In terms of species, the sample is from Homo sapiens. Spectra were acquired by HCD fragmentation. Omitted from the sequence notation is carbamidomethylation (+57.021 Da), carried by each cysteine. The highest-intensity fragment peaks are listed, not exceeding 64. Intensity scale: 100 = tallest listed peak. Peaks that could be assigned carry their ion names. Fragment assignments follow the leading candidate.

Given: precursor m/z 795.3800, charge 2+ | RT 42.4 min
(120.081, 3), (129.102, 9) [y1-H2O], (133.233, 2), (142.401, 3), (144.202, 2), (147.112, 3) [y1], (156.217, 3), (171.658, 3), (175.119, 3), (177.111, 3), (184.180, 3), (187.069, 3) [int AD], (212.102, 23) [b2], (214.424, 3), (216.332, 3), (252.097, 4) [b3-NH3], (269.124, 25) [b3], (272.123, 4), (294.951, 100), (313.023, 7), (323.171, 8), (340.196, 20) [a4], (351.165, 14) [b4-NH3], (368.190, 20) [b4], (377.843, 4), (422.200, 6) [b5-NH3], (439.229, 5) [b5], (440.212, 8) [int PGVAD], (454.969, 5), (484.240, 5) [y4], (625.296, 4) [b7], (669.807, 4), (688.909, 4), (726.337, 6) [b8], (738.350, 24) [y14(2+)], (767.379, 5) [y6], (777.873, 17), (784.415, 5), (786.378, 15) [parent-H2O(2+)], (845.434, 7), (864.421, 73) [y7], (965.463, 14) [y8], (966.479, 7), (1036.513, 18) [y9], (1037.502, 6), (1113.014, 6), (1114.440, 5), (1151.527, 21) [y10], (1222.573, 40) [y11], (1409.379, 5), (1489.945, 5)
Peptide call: NPGVADATPPWSSYK (prob. 99%)
Mods: none | Monoisotopic mass: 1588.7522 Da | Precursor error: -4.2 ppm | Intensity explained: 61% | Bond coverage: 11 of 14 | Protein: Protein phosphatase 1 regulatory inhibitor subunit 16B (PPP1R16B, Q96T49) | Position in protein: 459-473